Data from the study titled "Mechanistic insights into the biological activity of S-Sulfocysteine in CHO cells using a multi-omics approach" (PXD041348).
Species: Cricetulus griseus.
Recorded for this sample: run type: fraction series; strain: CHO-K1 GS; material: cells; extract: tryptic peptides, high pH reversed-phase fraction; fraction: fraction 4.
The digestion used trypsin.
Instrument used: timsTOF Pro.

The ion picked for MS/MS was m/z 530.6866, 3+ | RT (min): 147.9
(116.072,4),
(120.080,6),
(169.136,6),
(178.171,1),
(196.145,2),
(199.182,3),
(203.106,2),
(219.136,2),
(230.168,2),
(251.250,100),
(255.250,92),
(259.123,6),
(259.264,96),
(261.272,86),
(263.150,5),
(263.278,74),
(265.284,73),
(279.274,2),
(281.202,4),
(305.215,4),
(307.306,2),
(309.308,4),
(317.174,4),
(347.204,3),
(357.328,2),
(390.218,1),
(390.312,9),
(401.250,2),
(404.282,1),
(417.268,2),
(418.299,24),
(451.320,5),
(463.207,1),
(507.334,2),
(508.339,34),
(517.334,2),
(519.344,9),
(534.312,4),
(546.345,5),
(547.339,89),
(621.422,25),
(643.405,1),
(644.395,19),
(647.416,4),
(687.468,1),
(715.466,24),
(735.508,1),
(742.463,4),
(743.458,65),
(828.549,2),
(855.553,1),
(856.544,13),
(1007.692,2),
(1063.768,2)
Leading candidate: (+304.21)-LEPVLLLGK(+304.21)
Match confidence: secure
Other contenders: none close
Mods: a TMTpro tag on the N-terminus and a TMTpro tag on K9 | Molecular formula: C63[13C]14H134N12[15N]4O18 | Calculated mass: 1589.0413 Da | Share of listed intensity explained: 33% | Bond coverage: 8 of 8 | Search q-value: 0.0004
Explained peaks:
451.320 y1
508.339 y2
621.422 y3
418.299 b1
547.339 b2
644.395 b3
743.458 b4
856.544 b5
519.344 a2
715.466 a4
828.549 a5
305.215 intact tag